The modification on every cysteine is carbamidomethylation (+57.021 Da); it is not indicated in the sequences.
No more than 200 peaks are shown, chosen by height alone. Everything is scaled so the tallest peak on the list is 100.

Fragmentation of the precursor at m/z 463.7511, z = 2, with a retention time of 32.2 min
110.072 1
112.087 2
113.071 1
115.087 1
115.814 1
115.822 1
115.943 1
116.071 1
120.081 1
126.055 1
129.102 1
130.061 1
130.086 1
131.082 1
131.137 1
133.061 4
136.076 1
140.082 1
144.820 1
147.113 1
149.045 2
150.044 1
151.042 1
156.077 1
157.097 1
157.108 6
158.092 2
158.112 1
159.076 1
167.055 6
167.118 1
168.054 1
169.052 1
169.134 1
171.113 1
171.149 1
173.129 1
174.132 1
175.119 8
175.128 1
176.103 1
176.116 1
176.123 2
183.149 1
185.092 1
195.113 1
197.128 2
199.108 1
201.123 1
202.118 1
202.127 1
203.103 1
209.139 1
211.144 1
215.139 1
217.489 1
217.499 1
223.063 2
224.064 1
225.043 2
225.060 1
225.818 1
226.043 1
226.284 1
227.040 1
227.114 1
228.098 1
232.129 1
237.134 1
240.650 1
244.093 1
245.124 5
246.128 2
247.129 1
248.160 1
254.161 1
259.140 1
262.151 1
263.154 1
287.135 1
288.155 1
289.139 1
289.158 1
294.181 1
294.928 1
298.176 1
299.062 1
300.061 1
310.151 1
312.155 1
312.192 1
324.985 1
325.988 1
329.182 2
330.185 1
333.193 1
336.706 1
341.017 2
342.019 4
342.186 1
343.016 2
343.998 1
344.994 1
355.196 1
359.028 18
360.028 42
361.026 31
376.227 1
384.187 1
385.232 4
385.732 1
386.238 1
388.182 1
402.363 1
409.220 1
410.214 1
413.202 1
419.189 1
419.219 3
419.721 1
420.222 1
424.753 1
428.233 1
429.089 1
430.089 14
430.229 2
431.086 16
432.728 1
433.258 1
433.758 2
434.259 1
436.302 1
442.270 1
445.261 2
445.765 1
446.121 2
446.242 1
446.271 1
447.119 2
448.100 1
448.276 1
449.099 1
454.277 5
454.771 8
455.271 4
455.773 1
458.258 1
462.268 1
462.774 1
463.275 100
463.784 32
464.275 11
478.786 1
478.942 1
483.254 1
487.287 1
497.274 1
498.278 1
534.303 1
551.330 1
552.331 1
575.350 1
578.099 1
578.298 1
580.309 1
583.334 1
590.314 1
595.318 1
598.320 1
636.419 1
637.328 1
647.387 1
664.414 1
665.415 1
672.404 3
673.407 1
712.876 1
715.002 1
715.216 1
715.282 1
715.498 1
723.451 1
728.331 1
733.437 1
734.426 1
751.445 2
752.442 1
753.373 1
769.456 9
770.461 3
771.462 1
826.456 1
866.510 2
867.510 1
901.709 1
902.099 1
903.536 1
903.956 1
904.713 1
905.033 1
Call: TGQPITPVN
Estimated confidence: high, 90%
Formula: C40H67N11O14
Precursor mass error: +0.8 ppm
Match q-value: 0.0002
From protein: Glycerate-and formate-dehydrogenase (A0A0F7SL99)
Location: 384-392
Species: Phaffia rhodozyma
Observed mass: 925.488 Da
Fragment ions: y1 at 133.061, y2 at 232.129, y3 at 329.182, y4 at 430.229, b2 at 159.076, b3 at 287.135, b4 at 384.187, b5 at 497.274, b6 at 598.320, y3-NH3 at 312.155, y4-NH3 at 413.202, b6-H2O at 580.309, a2 at 131.082, a3 at 259.140, y3 13C at 330.185

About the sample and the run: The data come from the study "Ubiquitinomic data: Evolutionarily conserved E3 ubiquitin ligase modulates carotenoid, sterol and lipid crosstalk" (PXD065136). The sample was sourced from Phaffia rhodozyma. The sample: strain: CBS 6938; genotype: wild type; material: cells; time: 12 h culture; extract: K-ε-GG ubiquitin remnant peptide enrichment. The protease here was trypsin. Acquisition: HCD on Q Exactive HF-X.